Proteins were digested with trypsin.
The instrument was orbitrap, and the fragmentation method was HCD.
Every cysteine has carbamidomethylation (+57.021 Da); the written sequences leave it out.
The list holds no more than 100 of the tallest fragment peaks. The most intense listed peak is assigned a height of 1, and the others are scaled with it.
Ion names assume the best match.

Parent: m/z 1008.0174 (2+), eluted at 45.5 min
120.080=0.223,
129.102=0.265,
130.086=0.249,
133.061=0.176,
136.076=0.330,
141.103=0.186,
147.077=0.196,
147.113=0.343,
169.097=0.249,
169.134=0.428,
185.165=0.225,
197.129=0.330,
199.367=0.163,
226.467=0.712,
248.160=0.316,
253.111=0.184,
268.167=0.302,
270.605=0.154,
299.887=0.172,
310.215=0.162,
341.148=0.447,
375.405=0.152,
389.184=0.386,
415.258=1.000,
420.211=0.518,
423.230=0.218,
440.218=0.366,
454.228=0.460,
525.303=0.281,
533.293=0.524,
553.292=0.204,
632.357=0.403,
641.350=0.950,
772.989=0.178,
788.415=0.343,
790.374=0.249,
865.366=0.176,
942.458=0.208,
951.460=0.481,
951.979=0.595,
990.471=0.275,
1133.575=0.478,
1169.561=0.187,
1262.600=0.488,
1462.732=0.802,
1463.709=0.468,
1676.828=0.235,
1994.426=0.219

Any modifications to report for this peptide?
No, nothing to report.

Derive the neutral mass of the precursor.
With 1.00728 as the proton mass, (m/z − 1.00728) × 2 = 2014.020 Da.

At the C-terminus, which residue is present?
Lysine (K).

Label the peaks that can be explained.
147.113 -> y1+ | 248.160 -> y2+ | 420.211 -> y4+ | 533.293 -> y5+ | 632.357 -> y6+ | 1133.575 -> y11+ | 1262.600 -> y12+ | 1462.732 -> y14+ | 1676.828 -> y16+ | 951.460 -> y18++ | 454.228 -> b4+ | 553.292 -> b5+ | 129.102 -> y1-H2O+ | 130.086 -> y1-NH3+ | 942.458 -> y18-H2O++ | 525.303 -> a5+ | 341.148 -> internal-PQD

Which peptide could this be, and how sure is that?
LPQDVSLEGDDTIVIGDTK
Reliability: 90%

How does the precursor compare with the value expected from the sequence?
By calculation the m/z is 1008.0126, which means an error of +4.8 ppm.

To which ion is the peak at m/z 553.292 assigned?
Identity of m/z 553.292: b5+ - the first 5 residues (LPQDV), charge 1+.

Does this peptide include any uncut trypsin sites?
Zero missed sites.